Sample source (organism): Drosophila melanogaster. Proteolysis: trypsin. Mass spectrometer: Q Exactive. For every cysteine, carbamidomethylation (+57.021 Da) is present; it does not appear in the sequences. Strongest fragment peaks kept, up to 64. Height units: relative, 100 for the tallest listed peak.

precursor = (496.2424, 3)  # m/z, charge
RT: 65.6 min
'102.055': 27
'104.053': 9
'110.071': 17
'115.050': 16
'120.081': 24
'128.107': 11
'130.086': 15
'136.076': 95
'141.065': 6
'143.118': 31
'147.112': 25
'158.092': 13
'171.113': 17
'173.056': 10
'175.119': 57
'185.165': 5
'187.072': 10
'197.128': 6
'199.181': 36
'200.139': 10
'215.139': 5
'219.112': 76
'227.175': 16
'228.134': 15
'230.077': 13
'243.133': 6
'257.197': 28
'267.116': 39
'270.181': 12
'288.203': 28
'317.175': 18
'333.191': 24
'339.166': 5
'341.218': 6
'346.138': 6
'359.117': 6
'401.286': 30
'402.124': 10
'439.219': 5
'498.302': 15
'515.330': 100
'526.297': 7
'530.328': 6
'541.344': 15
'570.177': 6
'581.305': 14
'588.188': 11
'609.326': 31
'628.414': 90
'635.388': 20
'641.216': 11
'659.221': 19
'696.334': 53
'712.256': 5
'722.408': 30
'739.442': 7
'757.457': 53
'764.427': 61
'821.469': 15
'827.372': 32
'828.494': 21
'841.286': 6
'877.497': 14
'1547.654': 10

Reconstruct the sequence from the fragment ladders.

The precursor, m/z 496.2424 with charge state 3+, has neutral mass 1485.705 Da.

Starting from water plus a proton (19.018), the y series reads from the C-terminus:
y1 175.119: +156.101 = R
y2 288.203: +113.084 = L/I
y3 401.286: +113.083 = L/I
y4 515.330: +114.044 = N
y5 628.414: +113.084 = L/I
y6 757.457: +129.043 = E
y7 828.494: +71.037 = A
From the last y ion to the intact peptide (MH+): 658.22 = unidentified residues

b ladder, read from the N-terminal end, beginning with a proton (1.007):
b(n) 115.050: +114.043 = maybe N, or G + G
b(n) 230.077: +115.027 = D
b(n) 402.124: +172.047 = possibly D + G
b(n) 588.188: +186.064 = possibly W, or A + D, or E + G
b(n) 659.221: +71.033 = A

From these steps alone: [gap 114.043]D[gap 172.047][gap 186.064]AAELNLLR. I and L are not distinguished.

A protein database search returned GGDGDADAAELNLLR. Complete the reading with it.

The gap of 114.043 is GG, calculated 114.043.
The gap of 172.047 is GD, calculated 172.048.
The gap of 186.064 is AD, calculated 186.064.
Peptide mass: 1485.706 Da (calculated).

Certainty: firm
Annotated peaks:
Imm-E 102.055
b_2 115.050
y_1-NH3 158.092
y_1 175.119
b_3 230.077
y_2 288.203
internal LNL 341.218
internal DGDA 359.117
y_3 401.286
b_5 402.124
y_4-NH3 498.302
y_4 515.330
b_7-H2O 570.177
b_7 588.188
y_5 628.414
b_8-H2O 641.216
b_8 659.221
b_9-H2O 712.256
y_6-H2O 739.442
y_6 757.457
y_7 828.494
Likely also present: GIVLGLYEK (2+), giving y_1 147.112, b_2 171.113, b_3 270.181, y_3 439.219, y_5 609.326, y_6 722.408